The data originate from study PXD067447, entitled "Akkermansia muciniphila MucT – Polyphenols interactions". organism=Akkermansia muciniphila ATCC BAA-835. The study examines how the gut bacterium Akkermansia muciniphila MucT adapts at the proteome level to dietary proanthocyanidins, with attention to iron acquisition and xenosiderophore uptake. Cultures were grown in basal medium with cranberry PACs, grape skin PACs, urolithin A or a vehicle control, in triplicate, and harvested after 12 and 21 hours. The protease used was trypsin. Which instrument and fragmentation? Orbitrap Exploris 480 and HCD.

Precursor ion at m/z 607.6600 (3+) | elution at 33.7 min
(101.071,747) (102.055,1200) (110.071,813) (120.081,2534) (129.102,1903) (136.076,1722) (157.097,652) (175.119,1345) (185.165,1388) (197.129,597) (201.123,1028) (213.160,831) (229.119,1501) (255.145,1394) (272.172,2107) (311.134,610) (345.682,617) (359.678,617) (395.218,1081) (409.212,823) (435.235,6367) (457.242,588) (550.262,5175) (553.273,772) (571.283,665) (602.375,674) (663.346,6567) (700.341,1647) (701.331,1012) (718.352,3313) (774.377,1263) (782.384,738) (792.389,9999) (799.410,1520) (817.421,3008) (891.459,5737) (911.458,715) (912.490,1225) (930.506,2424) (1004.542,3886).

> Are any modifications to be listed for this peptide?
No, none.

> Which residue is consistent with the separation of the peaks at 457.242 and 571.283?
Peak-to-peak difference 114.041; matches asparagine (N), residue mass 114.043.

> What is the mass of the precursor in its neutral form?
1819.958 Da. Working: subtract the proton mass 1.00728 from the m/z, then multiply by 3.

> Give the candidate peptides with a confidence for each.
EAQKNFVLVELDYPR
Assignment confidence: 0.99

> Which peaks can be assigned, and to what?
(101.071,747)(imm. Q) (102.055,1200)(a1) (110.071,813)(?) (120.081,2534)(imm. F) (129.102,1903)(?) (136.076,1722)(imm. Y) (157.097,652)(?) (175.119,1345)(y1) (185.165,1388)(int. VL-CO) (197.129,597)(?) (201.123,1028)(int. VE-CO) (213.160,831)(int. VL) (229.119,1501)(int. VE) (255.145,1394)(y2-NH3) (272.172,2107)(y2) (311.134,610)(b3-H2O) (345.682,617)(?) (359.678,617)(b6++) (395.218,1081)(?) (409.212,823)(b7++) (435.235,6367)(y3) (457.242,588)(b4) (550.262,5175)(y4) (553.273,772)(b5-H2O) (571.283,665)(b5) (602.375,674)(?) (663.346,6567)(y5) (700.341,1647)(b6-H2O) (701.331,1012)(b6-NH3) (718.352,3313)(b6) (774.377,1263)(y6-H2O) (782.384,738)(?) (792.389,9999)(y6) (799.410,1520)(b7-H2O) (817.421,3008)(b7) (891.459,5737)(y7) (911.458,715)(?) (912.490,1225)(b8-H2O) (930.506,2424)(b8) (1004.542,3886)(y8).

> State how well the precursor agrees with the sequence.
Theory gives m/z 607.6562; the error is then +6.2 ppm.